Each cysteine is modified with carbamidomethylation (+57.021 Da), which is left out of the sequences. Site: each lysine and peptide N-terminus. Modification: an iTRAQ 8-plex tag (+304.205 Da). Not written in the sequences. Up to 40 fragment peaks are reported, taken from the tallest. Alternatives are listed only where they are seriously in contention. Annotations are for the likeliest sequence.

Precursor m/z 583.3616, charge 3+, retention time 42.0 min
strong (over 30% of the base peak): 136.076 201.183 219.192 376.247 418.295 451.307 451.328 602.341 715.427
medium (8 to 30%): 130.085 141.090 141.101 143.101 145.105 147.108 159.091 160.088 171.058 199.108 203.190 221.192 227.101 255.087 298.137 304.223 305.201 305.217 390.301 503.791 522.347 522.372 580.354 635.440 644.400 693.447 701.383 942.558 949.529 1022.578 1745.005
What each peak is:
m/z 298.137: internal PEA
m/z 390.301: a1
m/z 418.295: b1
m/z 580.354: y2
m/z 644.400: b3
m/z 693.447: y3
m/z 715.427: b4
m/z 942.558: b6
Top candidate: LPEAVQLIEK [0.99]
Elemental formula: C66[13C]14H138N18[15N]2O22; Precursor error: -4.3 ppm; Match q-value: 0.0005; Stretches of unproven order: P2-E3, V5-Q6, E9-K10

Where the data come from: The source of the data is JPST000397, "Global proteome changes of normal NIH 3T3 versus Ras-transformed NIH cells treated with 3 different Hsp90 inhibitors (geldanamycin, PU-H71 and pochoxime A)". Material from Mus musculus was analysed. Conditions of this sample: material: cultured fibroblast cells; time: 24 h treatment; medium: DMEM with 10% fetal bovine serum; mixed in run: normal NIH-3T3 and Ras-transformed NIH-3T3 cells treated with vehicle (DMSO), geldanamycin, PU-H71 or pochoxime A. Protein cleavage by trypsin. The data come from TripleTOF 5600.